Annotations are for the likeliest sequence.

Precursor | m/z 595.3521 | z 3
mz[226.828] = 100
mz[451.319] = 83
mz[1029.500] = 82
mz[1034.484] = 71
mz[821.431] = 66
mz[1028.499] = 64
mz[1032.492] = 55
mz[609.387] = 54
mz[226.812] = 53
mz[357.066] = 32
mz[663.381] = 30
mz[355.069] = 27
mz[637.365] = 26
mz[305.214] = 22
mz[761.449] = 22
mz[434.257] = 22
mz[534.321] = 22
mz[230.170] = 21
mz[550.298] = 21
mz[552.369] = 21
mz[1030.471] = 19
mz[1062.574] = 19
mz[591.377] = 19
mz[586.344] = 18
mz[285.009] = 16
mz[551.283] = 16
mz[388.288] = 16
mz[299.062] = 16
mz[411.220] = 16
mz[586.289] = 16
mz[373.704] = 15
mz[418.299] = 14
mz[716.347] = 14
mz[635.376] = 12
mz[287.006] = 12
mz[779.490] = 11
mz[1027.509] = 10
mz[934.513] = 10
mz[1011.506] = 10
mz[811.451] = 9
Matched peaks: tag ion (305.214) | y1 (451.319) | b3 (534.321) | y2 (552.369) | y3-H2O (591.377) | y3 (609.387) | b4 (635.376) | y5 (779.490) | b6 (821.431) | b7 (934.513) | b9 (1062.574)
Top hit: (tmtpro)-GTATQ(deam)GIAGIGTK(tmtpro) (0.95)
Precursor error: +0.5 ppm; Backbone bonds with an ion: 9 of 12; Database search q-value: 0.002; Organism: Bdellovibrio bacteriovorus

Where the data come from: The protease here was trypsin. The experiment used Orbitrap Fusion Lumos as its mass spectrometer.